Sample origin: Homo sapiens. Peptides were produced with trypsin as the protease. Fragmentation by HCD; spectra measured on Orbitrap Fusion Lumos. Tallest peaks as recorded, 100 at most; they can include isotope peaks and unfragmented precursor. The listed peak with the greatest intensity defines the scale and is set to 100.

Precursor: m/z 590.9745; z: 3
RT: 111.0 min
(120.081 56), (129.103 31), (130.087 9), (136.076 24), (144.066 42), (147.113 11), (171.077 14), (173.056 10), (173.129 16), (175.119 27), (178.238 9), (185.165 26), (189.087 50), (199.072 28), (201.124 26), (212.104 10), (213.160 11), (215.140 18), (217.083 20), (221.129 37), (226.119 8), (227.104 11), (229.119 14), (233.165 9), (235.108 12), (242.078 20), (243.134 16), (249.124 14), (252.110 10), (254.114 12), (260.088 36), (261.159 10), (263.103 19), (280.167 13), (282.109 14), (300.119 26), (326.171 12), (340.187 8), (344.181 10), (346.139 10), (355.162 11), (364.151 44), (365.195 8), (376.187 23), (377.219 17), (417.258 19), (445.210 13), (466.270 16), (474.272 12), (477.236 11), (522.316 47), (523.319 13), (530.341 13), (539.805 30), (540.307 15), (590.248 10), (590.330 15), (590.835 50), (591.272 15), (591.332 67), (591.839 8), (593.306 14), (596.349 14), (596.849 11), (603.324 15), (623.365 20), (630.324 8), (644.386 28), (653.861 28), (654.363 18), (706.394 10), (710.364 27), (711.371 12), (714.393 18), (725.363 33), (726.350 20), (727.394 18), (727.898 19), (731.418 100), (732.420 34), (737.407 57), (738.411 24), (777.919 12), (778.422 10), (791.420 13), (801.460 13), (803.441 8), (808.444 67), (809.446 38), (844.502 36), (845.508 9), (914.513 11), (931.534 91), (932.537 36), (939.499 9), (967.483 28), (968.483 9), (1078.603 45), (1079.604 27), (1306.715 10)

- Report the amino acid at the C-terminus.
  K, lysine.

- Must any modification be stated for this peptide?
  None to report.

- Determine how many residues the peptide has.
  The peptide has 15 residues.

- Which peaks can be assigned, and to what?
  y1 +K 147.113
y3 +NR 417.258
y4 +I 530.341
y5 +N 644.386
y6 +S 731.418
y7 +I 844.502
y8 +S 931.534
y8++ 466.270
y9 +F 1078.603
y9++ 539.805
y10++ +L 596.349
y11 +D 1306.715
y11++ 653.861
y12++ +F 727.394
y13++ +T 777.919
b2 +DT 217.083
y1-H2O 129.103
y1-NH3 130.087
y6-NH3 714.393
y8-NH3 914.513
b2-H2O 199.072
b3-H2O 300.119
a2 189.087
int(TFD-H2O) 346.139
int(TFD) 364.151
int(FDL) 376.187
int(TFDL) 477.236
immonium F 120.081
y9++ 13C 540.307
y10++ 13C 596.849
y11++ 13C 654.363
y12++ 13C 727.898
y6 13C 732.420
y13++ 13C 778.422
y7 13C 845.508
y8 13C 932.537
y9 13C 1079.604

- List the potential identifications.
  * DTTFDLFSISNINRK (0.99)

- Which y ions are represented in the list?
  y1, y3, y4, y5, y6, y7, y8, y9, y10, y11, y12 and y13.

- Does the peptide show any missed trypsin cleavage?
  Yes; the enzyme missed 1, after R14.

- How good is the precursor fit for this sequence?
  Using the theoretical m/z of 590.9722, one obtains an error of +3.9 ppm.

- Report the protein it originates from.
  Thrombospondin-2 (THBS2, P35442), residues 24 to 38.